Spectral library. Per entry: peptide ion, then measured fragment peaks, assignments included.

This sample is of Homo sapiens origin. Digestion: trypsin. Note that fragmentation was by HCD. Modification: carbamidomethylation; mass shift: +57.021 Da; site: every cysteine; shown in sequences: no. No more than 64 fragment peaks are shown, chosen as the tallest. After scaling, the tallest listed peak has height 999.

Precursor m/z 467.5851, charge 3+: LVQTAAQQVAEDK
129.066; 106
129.103; 47 = y1-H2O
147.113; 127 = y1
157.134; 139
185.130; 52
185.165; 429 = a2
200.103; 116 = int. AQ
213.161; 230 = b2
228.135; 57 = int. VQ
230.114; 44 = int. QT
240.098; 45
244.129; 52 = y2-H2O
253.142; 48
257.128; 45
257.156; 48
262.140; 361 = y2
281.148; 86 = y5++
292.675; 193
301.188; 42
316.656; 151
336.172; 47 = y6-H2O++
341.219; 153 = b3
355.165; 44
356.704; 184
364.941; 53
365.219; 50
373.173; 118 = y3-H2O
391.185; 149 = y3
400.201; 100 = y7-H2O++
400.699; 137
409.207; 51 = y7++
420.734; 54
422.928; 52
427.699; 55
442.268; 175 = b4
453.977; 43
454.986; 187
462.220; 999 = y4
469.272; 45
469.334; 93
483.224; 42
495.296; 208 = b5-H2O
500.248; 41
513.304; 239 = b5
542.956; 42
561.289; 876 = y5
566.332; 140 = b6-H2O
577.788; 41
584.342; 255 = b6
585.793; 223 = y11-H2O++
586.288; 179 = y11-NH3++
628.302; 42
632.300; 254
671.334; 50 = y6-H2O
672.322; 259 = y6-NH3
689.347; 539 = y6
713.404; 48
751.425; 238
783.359; 104
800.381; 131 = y7-NH3
817.413; 96 = y7
823.434; 48 = b8-NH3
840.464; 152 = b8
888.453; 47 = y8
Est. probability: 0.99

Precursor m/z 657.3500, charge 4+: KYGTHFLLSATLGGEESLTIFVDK
120.081; 64 = imm(F)
124.081; 65
129.102; 53 = y1-H2O
133.086; 189
146.094; 53
177.112; 113
187.072; 148 = int. GE
187.144; 54 = int. TL-CO
215.140; 66 = int. TL
244.093; 178 = int. GGE
250.989; 58
262.140; 283 = y2
315.041; 151
320.021; 50
361.209; 172 = y3
402.538; 54
452.760; 117 = y8-H2O++
508.278; 583 = y4
523.268; 64
526.282; 67 = y9++
559.802; 62 = b10++
560.304; 127
586.291; 56
592.300; 131
601.324; 250 = b11-H2O++
601.824; 271 = b11-H2O++ isotope
610.328; 431 = b11++
621.360; 370 = y5
648.340; 112
648.586; 55
652.850; 174 = p-H2O++++
653.096; 447 = p-NH3++++
653.350; 296 = p-NH3++++ isotope
658.976; 64
663.341; 60
666.874; 273 = b12++
686.384; 52 = b13-H2O++
695.378; 290 = b13++
711.881; 376
715.390; 59
722.409; 999 = y6
723.893; 458 = b14++
724.397; 539 = b14++ isotope
768.417; 66
788.412; 428 = b15++
818.942; 124
831.427; 56
835.490; 285 = y7
852.934; 138 = b16++
853.436; 301
866.887; 235
887.449; 311 = b17-H2O++
887.945; 480 = b17-NH3++
896.454; 105 = b17++
896.949; 375
897.964; 113
904.519; 52 = y8-H2O
922.525; 501 = y8
953.503; 102
960.490; 61
994.512; 153 = b19-H2O++
1033.551; 60 = y9-H2O
1051.563; 295 = y9
1073.553; 192
Est. probability: 0.99

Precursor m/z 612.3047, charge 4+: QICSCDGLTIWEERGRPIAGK
101.071; 53 = a1
102.055; 46 = imm(E)
105.066; 111
116.017; 105
120.081; 142
129.066; 151 = int. AG
129.103; 89 = y1-H2O
130.086; 62 = y1-NH3
133.043; 424 = imm(C(cam))
136.076; 78
143.118; 46
147.113; 89 = y1
157.061; 116
169.133; 51
177.102; 56
187.144; 95
196.145; 77
197.128; 360
213.033; 41
214.155; 258 = a2
220.075; 116 = int. CS-CO
224.140; 63 = b2-H2O
225.123; 56 = b2-NH3
242.150; 72 = b2
248.070; 131 = int. CS
276.065; 59 = int. CD
384.169; 50 = b3-H2O
385.155; 83 = b3-NH3
427.769; 52 = y8++
471.201; 44 = b4-H2O
492.292; 65 = y9++
504.950; 90 = y13+++
552.268; 53
552.521; 44
556.813; 53 = y10++
585.807; 56
604.051; 46
607.802; 84 = p-H2O++++
608.052; 101 = p-NH3++++
641.330; 50
641.844; 42
642.338; 53
647.666; 67
649.851; 387 = y11++
653.330; 72 = y17+++
682.341; 41 = y18+++
683.010; 52
692.869; 138
706.394; 383 = y12++
729.686; 53
735.683; 67 = y19+++
747.909; 60 = y13-H2O++
748.410; 116 = y13-NH3++
756.917; 999 = y13++
777.926; 71
803.281; 198 = b7-H2O
813.459; 134 = y14++
821.285; 45 = b7
833.459; 66 = y15-NH3++
841.971; 421 = y15++
890.473; 56 = y16-H2O++
899.484; 417 = y16++
979.505; 171 = y17++
1023.019; 92 = y18++
Est. probability: 0.99

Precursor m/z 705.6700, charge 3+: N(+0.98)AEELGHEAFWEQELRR
110.072; 62 = imm(H)
120.081; 196 = imm(F)
141.066; 44
159.077; 448 = a2
159.089; 35 = imm(W)
159.113; 70
175.119; 348 = y1
186.087; 32
187.071; 370 = b2
191.118; 67
195.088; 124 = int. GH
201.087; 43 = int. AE
241.082; 152 = int. EE-H2O
244.165; 118
259.093; 243 = int. EE
284.009; 62
288.202; 38
308.168; 32
313.025; 138
316.114; 232 = b3
324.129; 43 = int. GHE
347.172; 39
351.207; 68 = y5++
354.167; 34
415.722; 34 = y6++
427.146; 56 = b4-H2O
445.156; 155 = b4
500.916; 50
501.251; 60
519.920; 43
520.255; 46
527.191; 33
545.308; 61
557.624; 31
557.950; 63
582.302; 39 = y8++
585.417; 40
587.797; 61
594.961; 40
617.821; 185 = y9++
637.643; 60
682.341; 185 = y10++
684.378; 52 = y5-NH3
685.393; 35
700.331; 44
715.409; 153
742.361; 55 = y11-NH3++
750.872; 176 = y11++
751.376; 237 = y11++ isotope
779.382; 890 = y12++
779.883; 999 = y12++ isotope
830.442; 154 = y6
835.926; 426 = y13++
836.422; 499 = y13++ isotope
891.439; 136 = y14-H2O++
900.447; 190 = y14++
900.945; 249 = y14++ isotope
901.465; 207
957.460; 45
964.963; 110 = y15++
965.462; 195 = y15++ isotope
1064.534; 56
1146.590; 39
1594.268; 38
Est. probability: 0.99

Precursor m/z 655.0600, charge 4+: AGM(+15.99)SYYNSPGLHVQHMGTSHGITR
110.072; 252 = imm(H)
129.066; 106 = b2
136.076; 999 = imm(Y)
174.087; 97 = int. NS-CO
175.119; 122 = y1
202.082; 125 = int. NS
219.080; 107
223.108; 643 = int. SY-CO
233.092; 135 = int. SY-H2O
251.102; 218 = int. SY
260.106; 104
261.087; 95
276.101; 191 = b3
278.113; 306 = int. YN
292.168; 94 = y5++
299.139; 300 = int. YY-CO
327.134; 90 = int. YY
329.127; 112
347.137; 126 = int. YNS-H2O
361.151; 148
365.145; 115 = int. YNS
405.225; 120 = int. PGLH
446.272; 383 = y4
487.577; 96 = y13+++
504.293; 112 = int. PGLHV
548.770; 158 = y10++
560.630; 131
576.630; 490 = y16+++
581.961; 302
583.332; 213 = y5
599.637; 129
604.288; 122 = y11-NH3++
605.640; 238 = y17+++
610.972; 189
637.982; 126
643.654; 159 = y18+++
662.333; 140 = y12++
670.361; 251 = y6
692.336; 122
697.669; 117
698.007; 274 = y19+++
703.340; 209
730.862; 283 = y13++
738.858; 134
769.408; 91
771.412; 116 = y7
815.915; 192 = y15++
828.432; 664 = y8
840.439; 280
864.441; 997 = y16++
872.438; 515
883.955; 95
907.956; 351 = y17++
915.955; 193
940.976; 108
956.466; 157 = y18-NH3++
959.469; 275 = y9
964.977; 423 = y18++
972.975; 177
1046.509; 239 = y19++
1054.508; 131
1096.529; 185 = y10
1224.590; 174 = y11
1323.658; 91 = y12
Est. probability: 0.90